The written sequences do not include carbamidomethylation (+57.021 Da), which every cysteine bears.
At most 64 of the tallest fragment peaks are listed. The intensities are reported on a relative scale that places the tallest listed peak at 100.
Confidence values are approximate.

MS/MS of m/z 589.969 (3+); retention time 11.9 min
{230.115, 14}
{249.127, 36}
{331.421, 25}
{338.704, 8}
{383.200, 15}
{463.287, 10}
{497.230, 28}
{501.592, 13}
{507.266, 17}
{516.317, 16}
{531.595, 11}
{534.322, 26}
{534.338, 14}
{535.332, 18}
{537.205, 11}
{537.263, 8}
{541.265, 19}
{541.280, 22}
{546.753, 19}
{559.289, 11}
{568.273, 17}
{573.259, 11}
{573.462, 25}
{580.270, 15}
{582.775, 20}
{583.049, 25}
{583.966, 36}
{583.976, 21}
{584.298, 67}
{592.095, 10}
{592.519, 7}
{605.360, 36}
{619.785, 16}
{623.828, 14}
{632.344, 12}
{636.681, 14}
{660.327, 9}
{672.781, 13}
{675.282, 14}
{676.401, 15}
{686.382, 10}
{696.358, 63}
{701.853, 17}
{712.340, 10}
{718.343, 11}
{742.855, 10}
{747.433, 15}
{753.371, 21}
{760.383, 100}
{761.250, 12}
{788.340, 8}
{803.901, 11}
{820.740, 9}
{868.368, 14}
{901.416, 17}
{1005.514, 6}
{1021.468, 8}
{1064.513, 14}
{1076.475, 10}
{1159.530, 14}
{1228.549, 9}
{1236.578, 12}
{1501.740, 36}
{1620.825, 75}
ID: FTQETREEAAAATKSK
Confidence in the match: near certain, 99%
Mods: none
Theoretical neutral mass: 1766.8799 Da
Precursor neutral mass: 1766.885 Da
Order taken from the database: E4-R6, T13-K16
Fragment matches: internal TQ at 230.115 | b2 at 249.127 | y7++ at 338.704 | y4 at 463.287 | y5-H2O at 516.317 | y5 at 534.322 | b9++ at 546.753 | b10-H2O++ at 573.259 | precursor-H2O+++ at 583.966 | precursor-NH3+++ at 584.298 | y6 at 605.360 | y7 at 676.401 | y13++ at 696.358 | y8 at 747.433 | y14++ at 760.383 | y10 at 1005.514 | b8 at 1021.468 | y14-H2O at 1501.740 | y15 at 1620.825

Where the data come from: The sample was prepared from Arabidopsis thaliana. Recorded for this sample: material: flower buds; genotype: pPCNA1-PCNA1-TagRFP expressing; treatment: pull-down with RFP-Trap; extract: formaldehyde cross-linked RFP-Trap immunoprecipitate. The proteins were cleaved with trypsin. The instrument was timsTOF Pro 2.